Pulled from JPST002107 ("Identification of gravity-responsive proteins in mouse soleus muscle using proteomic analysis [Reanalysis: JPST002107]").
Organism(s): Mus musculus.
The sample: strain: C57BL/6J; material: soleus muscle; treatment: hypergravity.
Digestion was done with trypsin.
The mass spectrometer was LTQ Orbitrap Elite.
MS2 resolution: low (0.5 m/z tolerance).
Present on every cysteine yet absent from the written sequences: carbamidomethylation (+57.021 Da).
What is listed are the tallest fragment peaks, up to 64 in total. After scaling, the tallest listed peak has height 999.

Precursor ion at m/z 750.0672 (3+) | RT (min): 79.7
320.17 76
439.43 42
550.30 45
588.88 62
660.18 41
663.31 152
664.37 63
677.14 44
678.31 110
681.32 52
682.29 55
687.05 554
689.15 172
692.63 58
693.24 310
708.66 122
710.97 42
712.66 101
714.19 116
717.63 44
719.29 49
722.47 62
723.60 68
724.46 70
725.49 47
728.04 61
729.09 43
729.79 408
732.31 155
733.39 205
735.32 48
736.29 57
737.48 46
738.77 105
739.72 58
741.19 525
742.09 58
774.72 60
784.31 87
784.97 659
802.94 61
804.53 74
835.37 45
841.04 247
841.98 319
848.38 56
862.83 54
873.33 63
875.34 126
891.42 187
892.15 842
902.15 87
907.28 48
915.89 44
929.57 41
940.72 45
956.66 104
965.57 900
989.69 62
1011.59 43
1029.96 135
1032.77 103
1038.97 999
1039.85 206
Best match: TAFFTISGVSTADSGKYGLVVK
Match confidence: 90%
Could also be: n/a
Modifications: none
Chemical formula: C103H162N24O32
Theoretical neutral mass: 2247.1787 Da
Explained intensity: 29%
Cleavages seen: 10 of 21
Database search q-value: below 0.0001
From protein: Myomesin-1 (Myom1, Q62234)
Protein positions: 1610-1631
Observed mass: 2247.180 Da
Order taken from the database: T1-A2, V9-S10, T11-S14, G15-K16, Y17-K22
Interpreted peaks: 320.17 [b3] | 550.30 [b5-H2O] | 663.31 [b6-H2O or y13 2+] | 678.31 [y6] | 681.32 [b6] | 693.24 [b14 2+] | 712.66 [y14 2+] | 741.19 [y15 2+] | 784.31 [y16 2+] | 841.04 [y17 2+] | 891.42 [y18 2+] | 1011.59 [b10] | 1038.97 [y20 2+]